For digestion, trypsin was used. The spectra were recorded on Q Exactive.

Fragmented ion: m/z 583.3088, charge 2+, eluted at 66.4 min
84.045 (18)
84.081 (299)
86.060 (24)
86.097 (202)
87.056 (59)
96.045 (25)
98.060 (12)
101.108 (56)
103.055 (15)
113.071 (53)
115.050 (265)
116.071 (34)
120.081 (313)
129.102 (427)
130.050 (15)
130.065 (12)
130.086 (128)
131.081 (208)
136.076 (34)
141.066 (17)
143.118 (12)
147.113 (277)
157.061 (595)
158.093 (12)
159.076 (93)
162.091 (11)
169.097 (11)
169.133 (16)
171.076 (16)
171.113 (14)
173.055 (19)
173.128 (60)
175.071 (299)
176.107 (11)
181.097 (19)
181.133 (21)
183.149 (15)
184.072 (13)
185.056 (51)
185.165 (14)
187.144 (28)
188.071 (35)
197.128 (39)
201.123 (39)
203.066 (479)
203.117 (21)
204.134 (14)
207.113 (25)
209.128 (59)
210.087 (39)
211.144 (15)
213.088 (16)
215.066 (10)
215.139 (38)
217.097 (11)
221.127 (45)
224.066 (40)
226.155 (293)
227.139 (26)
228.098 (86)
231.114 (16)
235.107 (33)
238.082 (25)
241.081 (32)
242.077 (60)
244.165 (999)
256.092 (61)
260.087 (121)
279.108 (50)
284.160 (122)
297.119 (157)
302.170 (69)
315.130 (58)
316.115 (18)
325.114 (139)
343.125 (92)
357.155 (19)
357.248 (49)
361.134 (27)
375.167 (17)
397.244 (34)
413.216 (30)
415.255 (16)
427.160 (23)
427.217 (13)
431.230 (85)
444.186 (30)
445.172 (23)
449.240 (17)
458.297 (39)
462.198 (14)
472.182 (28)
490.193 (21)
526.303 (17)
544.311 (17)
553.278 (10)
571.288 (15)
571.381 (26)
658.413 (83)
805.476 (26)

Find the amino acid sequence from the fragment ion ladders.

The 2+ precursor ion, m/z 583.3088, has neutral mass 1164.603 Da.

y series, read from the C-terminus, starting from water plus a proton (19.018):
y1 147.113: +128.095 = K
y2 244.165: +97.052 = P
y3 357.248: +113.083 = L/I
y4 458.297: +101.049 = T
y5 571.381: +113.084 = L/I
y6 658.413: +87.032 = S
y7 805.476: +147.063 = F
From the end of the y ladder to the whole peptide (MH+): 360.13 = residues left unassigned

b ladder as read from the N-terminus, with a proton (1.007) as the base:
b2 203.066: +202.059 = tentatively A + M, or C + V, or D + S, order unknown
b3 260.087: +57.021 = G
b4 361.134: +101.047 = T

Together the steps give [202.059 Da]GTFSLTLPK, with each open stretch written as its mass. L stands for leucine or isoleucine, which have the same mass.

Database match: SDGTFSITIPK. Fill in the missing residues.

- SD: calculated 202.059, observed 202.059
The peptide's calculated mass is 1164.603 Da.

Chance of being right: 99%
Assigned peaks: Imm-K-NH3 = 84.081, Imm-L/I = 86.097, Imm-K = 101.108, Imm-F = 120.081, y1-H2O = 129.102, y1-NH3 = 130.086, internal-GT-CO = 131.081, internal-GT-H2O = 141.066, y1 = 147.113, internal-GT = 159.076, internal-DG = 173.055, internal-SI-CO = 173.128, a2 = 175.071, internal-IP-CO = 183.149, b2-H2O = 185.056, internal-IT-CO = 187.144, internal-IT-H2O = 197.128, internal-SI = 201.123, b2 = 203.066, internal-FS-CO = 207.113, internal-IP = 211.144, internal-IT = 215.139, internal-FS-H2O = 217.097, y2-H2O = 226.155, y2-NH3 = 227.139, internal-FS = 235.107, b3-H2O = 242.077, y2 = 244.165, b3 = 260.087, internal-SIT-H2O = 284.160, internal-SIT = 302.170, b4-H2O = 343.125, y3 = 357.248, b4 = 361.134, internal-SITI = 415.255, internal-TFSI = 449.240, y4 = 458.297, b5-H2O = 490.193, y5 = 571.381, y6 = 658.413, y7 = 805.476